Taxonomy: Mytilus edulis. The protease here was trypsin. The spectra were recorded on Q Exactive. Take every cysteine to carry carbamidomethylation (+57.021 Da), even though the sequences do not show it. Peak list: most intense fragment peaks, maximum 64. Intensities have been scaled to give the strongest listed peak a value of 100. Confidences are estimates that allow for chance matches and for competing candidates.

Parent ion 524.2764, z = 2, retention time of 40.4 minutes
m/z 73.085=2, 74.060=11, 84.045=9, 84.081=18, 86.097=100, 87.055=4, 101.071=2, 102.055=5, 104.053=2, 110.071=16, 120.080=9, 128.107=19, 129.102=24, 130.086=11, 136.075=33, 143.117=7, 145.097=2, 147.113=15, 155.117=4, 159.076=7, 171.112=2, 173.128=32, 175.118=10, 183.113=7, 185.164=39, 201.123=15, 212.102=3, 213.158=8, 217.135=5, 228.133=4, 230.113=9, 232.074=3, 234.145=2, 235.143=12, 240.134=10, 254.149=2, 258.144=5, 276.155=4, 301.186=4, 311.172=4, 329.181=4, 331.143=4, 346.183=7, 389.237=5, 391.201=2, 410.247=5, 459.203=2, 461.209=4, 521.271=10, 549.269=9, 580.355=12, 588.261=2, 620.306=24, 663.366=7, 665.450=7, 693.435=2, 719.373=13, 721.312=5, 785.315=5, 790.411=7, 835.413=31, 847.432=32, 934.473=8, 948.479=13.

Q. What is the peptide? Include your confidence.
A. VTGAVACLEK [secure]

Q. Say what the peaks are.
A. 74.060 = imm(T) | 84.045 = imm(E-H2O) | 84.081 = imm(K-NH3) | 86.097 = imm(L/I) | 102.055 = imm(E) | 129.102 = y(1)-H2O | 130.086 = y(1)-NH3 | 143.117 = internal-AV-CO | 147.113 = y(1) | 159.076 = internal-TG | 171.112 = internal-AV | 173.128 = a(2) | 183.113 = b(2)-H2O | 201.123 = b(2) | 212.102 = internal-TGA-H2O | 228.133 = internal-GAV | 230.113 = internal-TGA | 232.074 = internal-AC | 240.134 = b(3)-H2O | 258.144 = b(3) | 276.155 = y(2) | 301.186 = a(4) | 311.172 = b(4)-H2O | 329.181 = b(4) | 331.143 = internal-VAC | 389.237 = y(3) | 549.269 = y(4) | 620.306 = y(5) | 719.373 = y(6) | 790.411 = y(7) | 847.432 = y(8) | 948.479 = y(9)

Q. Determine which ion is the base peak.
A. m/z 86.097, ion imm(L/I), the immonium ion of leucine or isoleucine.

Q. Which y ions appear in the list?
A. y1, y2, y3, y4, y5, y6, y7, y8 and y9.

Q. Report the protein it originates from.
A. NOMO fifth transthyretin-like domain-containing protein (MEDL_7941, A0A8S3QCE9), residues 192 to 201.

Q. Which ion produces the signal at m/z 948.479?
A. m/z 948.479 represents y(9), namely the last 9 residues (TGAVACLEK), charge 1+.